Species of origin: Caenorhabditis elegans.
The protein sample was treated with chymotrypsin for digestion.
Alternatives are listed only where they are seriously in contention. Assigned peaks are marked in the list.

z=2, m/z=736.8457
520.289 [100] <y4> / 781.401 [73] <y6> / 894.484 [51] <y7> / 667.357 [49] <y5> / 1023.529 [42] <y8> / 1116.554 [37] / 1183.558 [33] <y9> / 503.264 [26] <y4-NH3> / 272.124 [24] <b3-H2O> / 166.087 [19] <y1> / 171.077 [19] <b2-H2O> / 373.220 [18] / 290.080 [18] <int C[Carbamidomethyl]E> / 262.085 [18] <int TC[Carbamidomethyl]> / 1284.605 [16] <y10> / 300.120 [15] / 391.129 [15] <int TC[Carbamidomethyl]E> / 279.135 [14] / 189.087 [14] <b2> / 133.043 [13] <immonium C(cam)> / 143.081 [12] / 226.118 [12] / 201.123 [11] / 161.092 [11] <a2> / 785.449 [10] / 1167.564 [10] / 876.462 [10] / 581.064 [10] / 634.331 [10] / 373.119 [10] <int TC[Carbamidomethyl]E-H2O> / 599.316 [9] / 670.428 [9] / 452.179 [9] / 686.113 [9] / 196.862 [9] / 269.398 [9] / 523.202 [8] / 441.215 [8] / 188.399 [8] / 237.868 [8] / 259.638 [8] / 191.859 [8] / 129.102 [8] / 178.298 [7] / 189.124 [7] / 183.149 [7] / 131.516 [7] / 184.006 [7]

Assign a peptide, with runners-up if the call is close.
STTC[Carbamidomethyl]EINFPTRF
Confidence: very high

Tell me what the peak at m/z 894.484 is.
Peak m/z 894.484 -> y7: the last 7 residues (INFPTRF), charge 1+.

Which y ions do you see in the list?
y1, y4, y5, y6, y7, y8, y9 and y10.